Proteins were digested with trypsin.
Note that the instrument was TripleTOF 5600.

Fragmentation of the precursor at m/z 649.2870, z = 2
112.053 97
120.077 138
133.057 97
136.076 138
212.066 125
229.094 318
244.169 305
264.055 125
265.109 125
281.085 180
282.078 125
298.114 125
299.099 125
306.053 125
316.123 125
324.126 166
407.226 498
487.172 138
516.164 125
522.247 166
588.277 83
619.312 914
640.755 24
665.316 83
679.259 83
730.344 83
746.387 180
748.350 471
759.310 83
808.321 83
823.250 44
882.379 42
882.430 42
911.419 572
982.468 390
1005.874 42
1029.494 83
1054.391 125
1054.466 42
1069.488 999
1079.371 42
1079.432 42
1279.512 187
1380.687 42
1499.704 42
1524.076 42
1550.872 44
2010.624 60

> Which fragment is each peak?
244.17	y2 +PK
407.23	y3 +Y
522.25	y4 +D
619.31	y5 +P
748.35	y6 +E
911.42	y7 +Y
982.47	y8 +A
1069.49	y9 +S
229.09	b2 +NN
316.12	b3 +S
679.26	b6 +AYE
1054.39	b9 +PDY
730.34	y6-H2O
212.07	b2-NH3
298.11	b3-H2O
299.10	b3-NH3
136.08	Imm-Y

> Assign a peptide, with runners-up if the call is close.
* NNSAYEPDYPK [99%]